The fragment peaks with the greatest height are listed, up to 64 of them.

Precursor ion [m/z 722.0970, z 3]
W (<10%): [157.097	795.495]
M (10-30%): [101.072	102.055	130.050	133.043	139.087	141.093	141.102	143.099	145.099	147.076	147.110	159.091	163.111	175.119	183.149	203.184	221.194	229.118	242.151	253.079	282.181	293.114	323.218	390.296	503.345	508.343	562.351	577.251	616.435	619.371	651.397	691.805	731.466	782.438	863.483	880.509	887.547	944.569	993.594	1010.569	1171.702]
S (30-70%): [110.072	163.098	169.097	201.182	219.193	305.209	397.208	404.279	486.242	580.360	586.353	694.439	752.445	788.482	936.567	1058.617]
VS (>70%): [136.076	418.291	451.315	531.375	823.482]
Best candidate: (itraq8)-VVLDGVGNILQTAEK(itraq8)
Est. probability: 0.99
Modifications: an iTRAQ 8-plex tag on the N-terminus and an iTRAQ 8-plex tag on K15
Precursor neutral mass: 2163.269 Da
Specificity: one end was not made by the enzyme
Peak identities: [(101.072, "imm(Q)"), (102.055, "imm(E)"), (404.279, "b1"), (451.315, "y1"), (503.345, "b2"), (562.351, "y2-H2O"), (580.360, "y2"), (616.435, "b3"), (651.397, "y3"), (731.466, "b4"), (752.445, "y4"), (788.482, "b5"), (863.483, "y5-NH3"), (880.509, "y5"), (887.547, "b6"), (944.569, "b7"), (993.594, "y6"), (1058.617, "b8"), (1171.702, "b9")]

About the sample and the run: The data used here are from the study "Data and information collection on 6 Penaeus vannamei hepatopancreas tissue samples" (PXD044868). The sample analysed here came from Penaeus vannamei. Proteolytic enzyme: trypsin. The measurements were made on Q Exactive HF.